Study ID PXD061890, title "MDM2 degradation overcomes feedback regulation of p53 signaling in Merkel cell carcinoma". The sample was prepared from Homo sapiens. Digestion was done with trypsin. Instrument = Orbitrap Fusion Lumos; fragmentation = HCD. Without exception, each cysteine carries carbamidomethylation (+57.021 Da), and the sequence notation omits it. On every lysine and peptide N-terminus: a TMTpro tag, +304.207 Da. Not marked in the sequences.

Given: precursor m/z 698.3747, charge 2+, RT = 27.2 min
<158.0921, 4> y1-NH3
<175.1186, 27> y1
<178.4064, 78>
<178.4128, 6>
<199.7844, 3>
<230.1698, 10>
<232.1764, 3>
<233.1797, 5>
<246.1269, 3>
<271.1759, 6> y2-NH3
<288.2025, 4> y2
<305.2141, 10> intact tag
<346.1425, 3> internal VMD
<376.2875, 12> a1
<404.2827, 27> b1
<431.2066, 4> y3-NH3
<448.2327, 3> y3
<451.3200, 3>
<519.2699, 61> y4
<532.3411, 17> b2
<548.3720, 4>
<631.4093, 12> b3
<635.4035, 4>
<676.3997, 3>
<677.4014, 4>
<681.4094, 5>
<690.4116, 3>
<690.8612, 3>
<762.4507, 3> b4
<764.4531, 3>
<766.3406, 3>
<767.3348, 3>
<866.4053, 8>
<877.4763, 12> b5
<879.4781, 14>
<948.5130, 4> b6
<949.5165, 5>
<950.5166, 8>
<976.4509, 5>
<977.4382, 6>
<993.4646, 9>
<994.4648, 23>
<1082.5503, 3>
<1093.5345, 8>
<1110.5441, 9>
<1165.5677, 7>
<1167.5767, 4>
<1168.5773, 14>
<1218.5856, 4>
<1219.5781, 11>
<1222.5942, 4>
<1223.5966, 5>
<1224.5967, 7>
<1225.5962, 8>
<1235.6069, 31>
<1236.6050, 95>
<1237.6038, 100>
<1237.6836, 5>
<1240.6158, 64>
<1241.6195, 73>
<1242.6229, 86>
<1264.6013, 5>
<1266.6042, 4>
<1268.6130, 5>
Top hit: VQVMDACLR - very strong, 99%
Matched intensity: 21% | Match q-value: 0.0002 | Protein match: RING-box protein 2 (RNF7, Q9UBF6) | Species: Homo sapiens | Precursor neutral mass: 1394.735 Da